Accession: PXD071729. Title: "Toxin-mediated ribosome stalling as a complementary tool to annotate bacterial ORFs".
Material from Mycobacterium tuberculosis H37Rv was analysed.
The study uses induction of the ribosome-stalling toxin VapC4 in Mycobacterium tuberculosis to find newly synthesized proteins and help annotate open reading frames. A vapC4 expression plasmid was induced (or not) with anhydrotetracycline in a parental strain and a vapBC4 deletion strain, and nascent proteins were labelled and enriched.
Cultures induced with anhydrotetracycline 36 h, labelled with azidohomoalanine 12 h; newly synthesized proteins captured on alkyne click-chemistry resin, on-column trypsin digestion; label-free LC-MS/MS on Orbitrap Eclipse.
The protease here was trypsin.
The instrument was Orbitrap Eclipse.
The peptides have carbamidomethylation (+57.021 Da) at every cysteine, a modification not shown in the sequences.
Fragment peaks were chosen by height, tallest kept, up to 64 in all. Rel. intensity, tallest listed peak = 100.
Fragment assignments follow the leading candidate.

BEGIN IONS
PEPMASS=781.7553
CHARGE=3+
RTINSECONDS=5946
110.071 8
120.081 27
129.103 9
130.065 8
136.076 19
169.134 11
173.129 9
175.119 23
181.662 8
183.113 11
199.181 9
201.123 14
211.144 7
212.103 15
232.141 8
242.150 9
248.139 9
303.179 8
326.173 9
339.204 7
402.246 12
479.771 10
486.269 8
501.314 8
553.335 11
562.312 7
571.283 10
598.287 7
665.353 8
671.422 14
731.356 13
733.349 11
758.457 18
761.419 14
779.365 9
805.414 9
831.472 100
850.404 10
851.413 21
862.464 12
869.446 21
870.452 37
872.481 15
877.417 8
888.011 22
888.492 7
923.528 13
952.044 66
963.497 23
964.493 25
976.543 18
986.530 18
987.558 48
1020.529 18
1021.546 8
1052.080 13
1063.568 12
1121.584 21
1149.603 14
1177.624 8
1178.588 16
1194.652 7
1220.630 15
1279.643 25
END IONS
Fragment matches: y1 +R = 175.119 | y2 +G = 232.141 | y3 +A = 303.179 | y4 +V = 402.246 | y5 +V = 501.314 | y7 +GL = 671.422 | y8 +S = 758.457 | y10 +NN = 986.530 | y11 +Y = 1149.603 | y12 +A = 1220.630 | b2 +LP = 211.144 | b3 +Q = 339.204 | b5 +LT = 553.335 | b10 = 976.543 | b12 +FA = 1194.652 | b9-NH3 = 888.492 | b12-NH3 = 1177.624 | immonium F = 120.081 | immonium Y = 136.076
Sequence: LPQLTPPGTAFAYNNSGLVVAGR
How sure: 0.99
Mass error: +2.5 ppm | Matched intensity: 25% | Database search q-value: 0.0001 | Taxon: Mycobacterium tuberculosis | Measured neutral mass: 2342.244 Da | Order not fixed by the main ion series: L1-P2, L4-T5, P6-A10, G17-L18